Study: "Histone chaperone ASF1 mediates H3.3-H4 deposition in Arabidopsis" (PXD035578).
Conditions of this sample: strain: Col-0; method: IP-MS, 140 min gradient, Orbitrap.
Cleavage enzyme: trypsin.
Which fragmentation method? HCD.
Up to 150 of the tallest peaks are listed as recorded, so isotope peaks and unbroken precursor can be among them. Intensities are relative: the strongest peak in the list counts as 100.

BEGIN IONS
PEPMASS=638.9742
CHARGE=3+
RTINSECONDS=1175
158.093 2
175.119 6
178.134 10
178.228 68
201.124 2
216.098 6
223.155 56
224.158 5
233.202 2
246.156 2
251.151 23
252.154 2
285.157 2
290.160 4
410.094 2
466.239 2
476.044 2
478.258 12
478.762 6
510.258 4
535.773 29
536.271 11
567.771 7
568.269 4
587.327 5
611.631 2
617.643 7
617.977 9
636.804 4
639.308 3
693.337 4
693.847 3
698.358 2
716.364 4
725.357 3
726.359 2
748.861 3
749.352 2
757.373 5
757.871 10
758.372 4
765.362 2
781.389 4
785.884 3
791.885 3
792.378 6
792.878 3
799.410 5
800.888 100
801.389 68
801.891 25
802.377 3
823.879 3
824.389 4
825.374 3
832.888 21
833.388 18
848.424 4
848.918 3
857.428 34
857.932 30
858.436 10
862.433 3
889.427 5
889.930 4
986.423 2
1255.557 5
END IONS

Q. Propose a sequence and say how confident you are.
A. HISQLSDDRM(+15.99)ENVQAR (confidence 0.99)

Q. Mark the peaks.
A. y(1)-17 (158.093); y(1) (175.119); a(2) (223.155); a(2) isotope (224.158); y(2) (246.156); b(2) (251.151); b(2) isotope (252.154); b(4) (466.239); y(8)-64(2+) (478.258); y(8)-64(2+) isotope (478.762); y(8)(2+) (510.258); y(9)-64(2+) (535.773); y(9)-64(2+) isotope (536.271); y(9)(2+) (567.771); y(9)(2+) isotope (568.269); y(5) (587.327); parent-64(3+) (617.643); parent-64(3+) isotope (617.977); y(6)-18 (698.358); y(6) (716.364); b(7) (781.389); y(7)-64 (799.410); y(14)-64(2+) (800.888); y(14)-64(2+) isotope (801.389); y(14)-64(2+) 2nd isotope (801.891); y(14)-18(2+) (823.879); y(14)-17(2+) (824.389); y(14)(2+) (832.888); y(14)(2+) isotope (833.388); y(15)-64(2+) (857.428); y(15)-64(2+) isotope (857.932); y(15)-64(2+) 2nd isotope (858.436); y(15)(2+) (889.427); y(15)(2+) isotope (889.930)

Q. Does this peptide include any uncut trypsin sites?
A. Missed sites: 1, after R9.

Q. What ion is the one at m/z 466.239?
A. m/z 466.239 is b(4): the first 4 residues (HISQ), charge 1+.